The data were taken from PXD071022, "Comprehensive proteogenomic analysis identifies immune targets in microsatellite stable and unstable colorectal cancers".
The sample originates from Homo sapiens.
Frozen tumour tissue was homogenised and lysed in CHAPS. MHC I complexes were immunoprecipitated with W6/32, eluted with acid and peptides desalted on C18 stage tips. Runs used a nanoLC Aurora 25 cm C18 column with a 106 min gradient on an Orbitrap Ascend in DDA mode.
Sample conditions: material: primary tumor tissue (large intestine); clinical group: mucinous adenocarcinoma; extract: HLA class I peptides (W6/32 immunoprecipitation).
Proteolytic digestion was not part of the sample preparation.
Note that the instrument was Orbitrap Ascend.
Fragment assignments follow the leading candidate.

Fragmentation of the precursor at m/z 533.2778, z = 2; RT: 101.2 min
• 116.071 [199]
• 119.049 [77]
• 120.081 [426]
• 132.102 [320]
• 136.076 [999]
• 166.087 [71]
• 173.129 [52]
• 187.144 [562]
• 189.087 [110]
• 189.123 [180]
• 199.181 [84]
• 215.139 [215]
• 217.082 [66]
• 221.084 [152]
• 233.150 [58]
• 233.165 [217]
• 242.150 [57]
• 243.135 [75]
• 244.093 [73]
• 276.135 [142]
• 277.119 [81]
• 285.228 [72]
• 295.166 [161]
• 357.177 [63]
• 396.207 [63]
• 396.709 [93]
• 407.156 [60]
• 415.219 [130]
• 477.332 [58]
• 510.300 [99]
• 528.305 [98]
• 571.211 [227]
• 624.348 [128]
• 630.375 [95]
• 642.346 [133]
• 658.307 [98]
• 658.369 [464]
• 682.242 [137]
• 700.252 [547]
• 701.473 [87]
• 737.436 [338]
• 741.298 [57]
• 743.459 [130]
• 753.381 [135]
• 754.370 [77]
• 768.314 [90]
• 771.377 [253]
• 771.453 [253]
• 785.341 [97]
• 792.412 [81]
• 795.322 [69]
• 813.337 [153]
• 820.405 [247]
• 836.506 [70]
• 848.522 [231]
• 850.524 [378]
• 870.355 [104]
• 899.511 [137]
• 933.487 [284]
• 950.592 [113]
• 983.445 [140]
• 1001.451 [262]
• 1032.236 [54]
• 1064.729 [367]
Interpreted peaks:
y(1) +L 132.10
y(2) +Y 295.17
b(2) +TL 215.14
b(4) +AE 415.22
b(5) +I 528.31
b(6) +N 642.35
b(7)-H2O 753.38
a(2) 187.14
int(EIN) 357.18
int(NEY) 407.16
Y immonium 136.08
Best hit: TLAEINEYL
Conf.: 0.99
Other possibilities: none
Theoretical neutral mass: 1064.5390 Da; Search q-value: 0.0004; From protein: Forkhead box protein Q1 (FOXQ1, Q9C009); Residues: 141-149; Order taken from the database: T1-L2, A3-E4